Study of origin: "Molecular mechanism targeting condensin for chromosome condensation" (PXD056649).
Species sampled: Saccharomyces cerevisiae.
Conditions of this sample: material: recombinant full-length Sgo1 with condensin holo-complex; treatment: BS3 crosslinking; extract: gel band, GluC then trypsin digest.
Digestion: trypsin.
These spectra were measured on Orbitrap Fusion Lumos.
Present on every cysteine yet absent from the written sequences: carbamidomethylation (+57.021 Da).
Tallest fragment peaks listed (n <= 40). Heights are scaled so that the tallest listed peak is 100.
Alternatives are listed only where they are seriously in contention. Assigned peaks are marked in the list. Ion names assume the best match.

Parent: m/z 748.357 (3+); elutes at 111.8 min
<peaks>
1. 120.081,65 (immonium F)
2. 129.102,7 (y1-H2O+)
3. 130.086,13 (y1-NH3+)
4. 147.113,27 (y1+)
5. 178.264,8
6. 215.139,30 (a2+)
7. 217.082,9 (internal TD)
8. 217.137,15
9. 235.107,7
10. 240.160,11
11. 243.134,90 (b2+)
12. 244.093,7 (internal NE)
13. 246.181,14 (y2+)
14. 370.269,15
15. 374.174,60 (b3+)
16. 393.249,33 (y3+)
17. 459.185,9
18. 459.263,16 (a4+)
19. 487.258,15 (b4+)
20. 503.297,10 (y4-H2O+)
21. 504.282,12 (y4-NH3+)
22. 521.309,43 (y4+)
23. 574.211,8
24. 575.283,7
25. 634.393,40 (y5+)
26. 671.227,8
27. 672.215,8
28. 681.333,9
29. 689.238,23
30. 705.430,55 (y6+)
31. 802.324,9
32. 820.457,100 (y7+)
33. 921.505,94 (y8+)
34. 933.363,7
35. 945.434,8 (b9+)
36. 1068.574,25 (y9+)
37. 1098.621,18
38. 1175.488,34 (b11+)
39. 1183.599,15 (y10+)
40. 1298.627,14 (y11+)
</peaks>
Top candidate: LEMIGGTNEDDFTDAIQFVK [0.99]
Mods: none | Formula: C98H151N23O35S | Theoretical neutral mass: 2242.0464 Da | Share of listed intensity explained: 84% | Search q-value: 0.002 | Protein: Condensin complex subunit 1 (YCS4, Q06156) | Residues: 902-921 | Species: Saccharomyces cerevisiae | Specificity: one end was not made by the enzyme | Residues the ladder does not order: L1-E2, G5-E9